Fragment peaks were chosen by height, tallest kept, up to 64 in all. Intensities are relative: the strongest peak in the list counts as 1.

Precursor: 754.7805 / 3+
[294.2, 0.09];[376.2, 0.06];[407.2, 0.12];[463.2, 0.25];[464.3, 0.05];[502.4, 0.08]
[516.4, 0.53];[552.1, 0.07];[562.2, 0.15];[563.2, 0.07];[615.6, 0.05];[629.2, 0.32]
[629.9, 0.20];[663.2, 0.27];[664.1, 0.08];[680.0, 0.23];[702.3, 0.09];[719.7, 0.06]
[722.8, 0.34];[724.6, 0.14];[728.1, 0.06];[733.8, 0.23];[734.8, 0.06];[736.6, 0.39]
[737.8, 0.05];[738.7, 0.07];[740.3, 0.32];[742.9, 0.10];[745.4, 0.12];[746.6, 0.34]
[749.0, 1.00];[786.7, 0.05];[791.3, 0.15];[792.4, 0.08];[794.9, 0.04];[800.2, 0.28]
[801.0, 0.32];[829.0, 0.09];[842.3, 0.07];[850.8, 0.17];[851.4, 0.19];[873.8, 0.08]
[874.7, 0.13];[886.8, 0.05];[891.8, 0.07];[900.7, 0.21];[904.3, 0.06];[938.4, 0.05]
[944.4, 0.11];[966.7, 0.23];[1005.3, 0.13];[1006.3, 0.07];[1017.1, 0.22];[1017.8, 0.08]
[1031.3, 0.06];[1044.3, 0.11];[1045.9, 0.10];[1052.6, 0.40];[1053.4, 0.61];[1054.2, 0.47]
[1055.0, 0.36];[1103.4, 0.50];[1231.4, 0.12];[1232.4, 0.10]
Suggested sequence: [TMT6plex]-TGQGTK[TMT6plex]PETLQTVSK[TMT6plex]
Est. probability: 0.99
Precursor mass error: -0.1 ppm
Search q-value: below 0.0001
Organism: Mus musculus
Neutral mass: 2261.320 Da
Matched peaks:
ion	m/z
precursor-H2O+++	749.0
b6++	516.4
b10++	736.6
b8++	629.2
b11++	801.0
y4	663.2
y2	463.2
y14++	966.7
b9++	680.0
b13++	900.7
b12++	851.4
y3	562.2
y5	791.3
y7	1005.3
y9	1231.4
b14++	944.4
y9 isotope	1232.4
y4 isotope	664.1
y12++	873.8
y5 isotope	792.4
y7 isotope	1006.3
y3 isotope	563.2
y6	904.3
y1	376.2
y13++	938.4
y2 isotope	464.3
y10++	794.9

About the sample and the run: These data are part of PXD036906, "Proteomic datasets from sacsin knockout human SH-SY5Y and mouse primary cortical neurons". Sample origin: Mus musculus. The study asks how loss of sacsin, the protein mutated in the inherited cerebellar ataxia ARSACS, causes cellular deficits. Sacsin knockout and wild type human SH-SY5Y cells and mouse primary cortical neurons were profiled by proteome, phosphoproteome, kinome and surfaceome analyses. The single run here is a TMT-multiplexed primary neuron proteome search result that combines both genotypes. Digested with trypsin. Which fragmentation method? CID. Low-resolution MS/MS; allow 0.5 m/z on fragment masses.